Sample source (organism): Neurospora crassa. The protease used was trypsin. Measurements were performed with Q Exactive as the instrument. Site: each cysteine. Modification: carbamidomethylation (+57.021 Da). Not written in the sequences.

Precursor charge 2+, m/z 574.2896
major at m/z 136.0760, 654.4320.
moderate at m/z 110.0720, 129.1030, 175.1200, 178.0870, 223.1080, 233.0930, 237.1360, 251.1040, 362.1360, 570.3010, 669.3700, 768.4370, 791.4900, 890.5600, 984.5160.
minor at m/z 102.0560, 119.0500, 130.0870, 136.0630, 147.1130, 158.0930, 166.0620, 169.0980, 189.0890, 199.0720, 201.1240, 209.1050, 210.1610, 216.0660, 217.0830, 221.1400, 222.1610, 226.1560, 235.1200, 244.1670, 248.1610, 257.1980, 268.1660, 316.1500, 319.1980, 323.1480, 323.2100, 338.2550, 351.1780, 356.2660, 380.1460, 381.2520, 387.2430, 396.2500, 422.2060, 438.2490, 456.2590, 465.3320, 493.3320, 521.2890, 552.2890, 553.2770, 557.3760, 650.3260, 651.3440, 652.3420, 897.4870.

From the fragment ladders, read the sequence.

The neutral mass of the precursor (m/z 574.2896, 2+) is 1146.565 Da.

y ladder from the C-terminus, baseline water + proton = 19.018:
y1 147.1130: +128.0952 = K
y2 248.1610: +101.0480 = T
y3 319.1980: +71.0370 = A
y4 456.2590: +137.0610 = H
y5 570.3010: +114.0420 = N
y6 669.3700: +99.0690 = V
y7 768.4370: +99.0670 = V
y8 897.4870: +129.0500 = E
y9 984.5160: +87.0290 = S
Spacing between the final y ion and MH+: 163.06 = Y

For the b series, read from the N-terminus and start from a proton (1.007):
b2 251.1040: +250.0967 = a gap that may be S + Y (this step gives no order)
b3 380.1460: +129.0420 = E

Sequence matched: YSEVVNHATK (theoretical mass 1146.567 Da).

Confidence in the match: confident, 99%
Fragment ions: Imm-Y (136.08), a2 (223.11), y1-H2O (129.10), Imm-H (110.07), b2-H2O (233.09), y6 (669.37), y7 (768.44), y5 (570.30), b3-H2O (362.14), b2 (251.10), y9 (984.52), Imm-E (102.06), internal-SE (217.08), internal-HA (209.11), y4 (456.26), y1 (147.11), y8 (897.49), internal-NHA (323.15), internal-VNH (351.18), y2 (248.16), b3 (380.15), y1-NH3 (130.09), internal-SE-H2O (199.07), internal-SE-CO (189.09), y3 (319.20), internal-SEV (316.15), y4-H2O (438.25), y5-NH3 (553.28), y5-H2O (552.29), y6-NH3 (652.34)